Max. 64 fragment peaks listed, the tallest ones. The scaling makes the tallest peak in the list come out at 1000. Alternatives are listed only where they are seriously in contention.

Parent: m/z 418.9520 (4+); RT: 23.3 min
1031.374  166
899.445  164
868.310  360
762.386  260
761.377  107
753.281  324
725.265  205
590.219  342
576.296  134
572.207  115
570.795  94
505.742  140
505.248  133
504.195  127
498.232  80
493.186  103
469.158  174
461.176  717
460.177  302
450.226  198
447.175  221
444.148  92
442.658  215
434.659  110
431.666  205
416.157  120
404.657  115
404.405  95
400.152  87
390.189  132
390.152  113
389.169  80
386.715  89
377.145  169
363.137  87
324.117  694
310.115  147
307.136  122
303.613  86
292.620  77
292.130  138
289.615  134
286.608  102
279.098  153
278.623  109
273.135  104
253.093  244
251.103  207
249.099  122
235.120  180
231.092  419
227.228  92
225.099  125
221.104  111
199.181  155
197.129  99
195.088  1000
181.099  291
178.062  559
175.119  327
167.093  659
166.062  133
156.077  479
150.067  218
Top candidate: YQGPGSSPHSVVSPHH (confidence 0.90)
Chemical formula: C73H105N23O23
Error: +2.1 ppm
Backbone bonds with an ion: 6 of 15
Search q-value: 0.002
Source protein: PDZ and LIM domain protein 2 (pdlim2, A0A8M3AVD9)
Protein positions: 349-364
Precursor neutral mass: 1671.779 Da
Residues the ladder does not order: Y1-Q2, G3-P8, S10-V11, V12-S13, P14-H15
Peaks accounted for:
ion	m/z
y1	156.077
y7	762.386
y8²⁺	450.226
y8	899.445
b2	292.130
y5	576.296
y3	390.189

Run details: The sample material stems from Danio rerio. Anti-GFP agarose immunoprecipitation from oocyte or embryo lysates, on-bead tryptic digestion; nanoLC (PepMap C18, 120 min gradient) on Orbitrap Exploris 480 or Orbitrap Eclipse with FAIMS, data-dependent acquisition. The protease used was trypsin. Precursor fragmentation: HCD.